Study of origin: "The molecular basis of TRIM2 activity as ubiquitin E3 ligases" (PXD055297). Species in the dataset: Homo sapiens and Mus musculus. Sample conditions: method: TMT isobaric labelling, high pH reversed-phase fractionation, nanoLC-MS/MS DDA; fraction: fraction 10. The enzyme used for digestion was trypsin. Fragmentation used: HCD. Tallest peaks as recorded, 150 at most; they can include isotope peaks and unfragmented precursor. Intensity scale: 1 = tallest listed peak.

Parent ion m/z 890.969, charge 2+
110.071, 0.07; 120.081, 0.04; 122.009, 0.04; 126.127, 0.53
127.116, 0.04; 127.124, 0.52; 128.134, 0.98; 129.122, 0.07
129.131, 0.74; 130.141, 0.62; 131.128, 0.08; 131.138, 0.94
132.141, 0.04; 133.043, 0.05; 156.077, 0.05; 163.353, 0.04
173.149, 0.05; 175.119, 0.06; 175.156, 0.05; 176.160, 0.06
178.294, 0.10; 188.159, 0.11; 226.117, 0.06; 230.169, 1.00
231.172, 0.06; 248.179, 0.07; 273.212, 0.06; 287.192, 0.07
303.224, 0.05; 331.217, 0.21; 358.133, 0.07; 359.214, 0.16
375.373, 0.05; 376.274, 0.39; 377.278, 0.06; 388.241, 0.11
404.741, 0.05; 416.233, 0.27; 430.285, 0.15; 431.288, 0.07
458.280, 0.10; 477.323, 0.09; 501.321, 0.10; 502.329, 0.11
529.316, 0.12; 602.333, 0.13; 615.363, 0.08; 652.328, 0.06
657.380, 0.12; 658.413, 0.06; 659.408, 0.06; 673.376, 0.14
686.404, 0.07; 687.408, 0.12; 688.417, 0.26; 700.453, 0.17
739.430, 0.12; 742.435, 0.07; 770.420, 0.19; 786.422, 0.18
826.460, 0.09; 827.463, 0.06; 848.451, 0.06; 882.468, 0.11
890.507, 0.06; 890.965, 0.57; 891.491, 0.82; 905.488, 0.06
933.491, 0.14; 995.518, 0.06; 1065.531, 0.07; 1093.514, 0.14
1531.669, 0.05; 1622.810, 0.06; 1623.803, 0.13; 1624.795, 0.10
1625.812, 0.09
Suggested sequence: (tmt)-GEIQEFC(cam)PNTK(tmt), probability 99%
Modified residues: a TMT 6/10/11-plex tag on the N-terminus, carbamidomethylation on C7 and a TMT 6/10/11-plex tag on K11
Chemical formula: C72[13C]8H127N17[15N]2O24S
Calculated mass: 1779.9231 Da
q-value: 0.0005
Neutral mass: 1779.923 Da
Residues the ladder does not order: P8-N9
Peaks accounted for: y1 = 376.27, y2 = 477.32, y4 = 688.42, y5 = 848.45, y6 = 995.52, b1 = 287.19, b2 = 416.23, b3 = 529.32, b4 = 657.38, b5 = 786.42, b6 = 933.49, b7 = 1093.51, a2 = 388.24, a3 = 501.32, a6 = 905.49, prec-NH3++ = 882.47, prec++ = 890.97, immonium F = 120.08, immonium C(cam) = 133.04, whole tag = 230.17, reporter ion = 126.13, reporter ion = 127.12, reporter ion = 128.13, reporter ion = 129.13, reporter ion = 130.14, reporter ion = 131.14, reporter ion iso1 = 132.14, whole tag iso1 = 231.17, y1 iso1 = 377.28